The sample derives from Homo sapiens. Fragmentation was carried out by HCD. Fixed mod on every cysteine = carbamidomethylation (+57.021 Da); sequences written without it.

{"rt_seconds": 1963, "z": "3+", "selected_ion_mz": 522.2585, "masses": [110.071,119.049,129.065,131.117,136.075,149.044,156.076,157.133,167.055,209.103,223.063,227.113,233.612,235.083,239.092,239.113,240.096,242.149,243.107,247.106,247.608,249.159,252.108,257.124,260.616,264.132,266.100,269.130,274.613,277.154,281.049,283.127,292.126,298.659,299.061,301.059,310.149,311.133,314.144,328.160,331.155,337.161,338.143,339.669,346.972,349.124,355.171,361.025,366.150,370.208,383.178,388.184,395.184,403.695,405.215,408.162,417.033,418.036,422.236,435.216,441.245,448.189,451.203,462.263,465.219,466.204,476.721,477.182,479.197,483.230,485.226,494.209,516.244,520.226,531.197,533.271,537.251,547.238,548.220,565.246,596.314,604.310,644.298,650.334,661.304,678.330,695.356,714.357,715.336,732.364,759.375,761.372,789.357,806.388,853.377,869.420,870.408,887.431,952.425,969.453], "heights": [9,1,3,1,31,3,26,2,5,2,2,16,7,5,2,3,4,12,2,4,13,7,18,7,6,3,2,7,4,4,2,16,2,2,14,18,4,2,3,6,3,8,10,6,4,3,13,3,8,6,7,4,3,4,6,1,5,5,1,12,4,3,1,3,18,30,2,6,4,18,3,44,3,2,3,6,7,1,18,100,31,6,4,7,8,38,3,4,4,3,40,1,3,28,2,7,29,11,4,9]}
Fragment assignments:
110.071  immonium H
136.075  immonium Y
156.076  y1
209.103  y2-H2O
227.113  y2
235.083  b2-NH3
239.092  b4-NH3²⁺
242.149  internal-IQ
243.107  internal-NQ
247.608  b4²⁺
249.159  internal-YL-CO
252.108  b2
257.124  internal-QQ
264.132  internal-QY-CO
274.613  b5-NH3²⁺
277.154  internal-YL
283.127  b5²⁺
292.126  internal-QY
298.659  y5²⁺
314.144  internal-NQA
328.160  internal-QQA
331.155  b6-NH3²⁺
337.161  y3-H2O
338.143  y3-NH3
339.669  b6²⁺
349.124  b3-NH3
355.171  y3
366.150  b3
370.208  internal-LQQ
395.184  b7-NH3²⁺
403.695  b7²⁺
405.215  internal-IQY
441.245  internal-QAIQ
451.203  internal-HNQA
465.219  y4-H2O
466.204  y4-NH3
476.721  b8-NH3²⁺
477.182  b4-NH3
483.230  y4
485.226  b8²⁺
494.209  b4
533.271  internal-QYLQ
537.251  a5
547.238  b5-H2O
548.220  b5-NH3
565.246  b5
596.314  y5
650.334  a6
661.304  b6-NH3
678.330  b6
759.375  y6
789.357  b7-NH3
806.388  b7
870.408  y7-NH3
887.431  y7
952.425  b8-NH3
969.453  b8
Matches:
  NHNQAIQYLQQAH (99%)
PTMs: none; Theoretical neutral mass: 1563.7542 Da; Precursor mass error: -0.4 ppm; Bond coverage: 11 of 12; Protein's organism: Homo sapiens; Precursor neutral mass: 1563.754 Da; Order taken from the database: N1-H2